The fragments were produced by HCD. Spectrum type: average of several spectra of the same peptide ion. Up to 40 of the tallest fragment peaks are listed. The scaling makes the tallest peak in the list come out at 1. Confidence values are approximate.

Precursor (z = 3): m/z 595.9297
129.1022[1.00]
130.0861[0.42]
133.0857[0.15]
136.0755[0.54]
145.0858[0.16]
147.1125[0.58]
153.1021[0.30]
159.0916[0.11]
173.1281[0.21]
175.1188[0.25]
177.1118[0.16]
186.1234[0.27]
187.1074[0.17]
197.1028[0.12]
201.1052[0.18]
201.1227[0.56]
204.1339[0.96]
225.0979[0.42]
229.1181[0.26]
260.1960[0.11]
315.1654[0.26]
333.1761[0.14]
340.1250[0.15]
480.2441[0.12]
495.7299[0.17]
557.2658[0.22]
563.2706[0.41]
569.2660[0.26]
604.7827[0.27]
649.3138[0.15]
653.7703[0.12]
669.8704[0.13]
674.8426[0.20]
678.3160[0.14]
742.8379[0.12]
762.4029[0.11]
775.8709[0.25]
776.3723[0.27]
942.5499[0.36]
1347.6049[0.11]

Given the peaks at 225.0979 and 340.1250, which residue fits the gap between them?
The gap equals 115.0271 and corresponds to aspartate (D), which has a residue mass of 115.0269.

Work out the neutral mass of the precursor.
1784.767 Da, calculated as (m/z − 1.00728) × 3.

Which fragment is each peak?
147.1125 = y1 +K, 204.1339 = y2 +G, 333.1761 = y3 +E, 480.2441 = y4 +F, 225.0979 = b2 +HS, 340.1250 = b3 +D, 653.7703 = b10^2, 129.1022 = y1-18, 130.0861 = y1-17, 186.1234 = y2-18, 187.1074 = y2-17, 315.1654 = y3-18, 674.8426 = y11-98^2, 775.8709 = y13-98^2, 495.7299 = b8-98^2, 569.2660 = b9-98^2, 604.7827 = b10-98^2, 678.3160 = b11-98^2, 742.8379 = b12-98^2, 197.1028 = a2, 563.2706 = p-98^3, 159.0916 = immonium W, 776.3723 = y13-98^2 iso1

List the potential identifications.
* HSDWQRPT[Phospho]FAFEGK | confident

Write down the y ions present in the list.
y1, y2, y3 and y4.

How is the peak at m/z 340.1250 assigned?
The ion observed at m/z 340.1250 is b3. It represents the first 3 residues (HSD), charge 1+.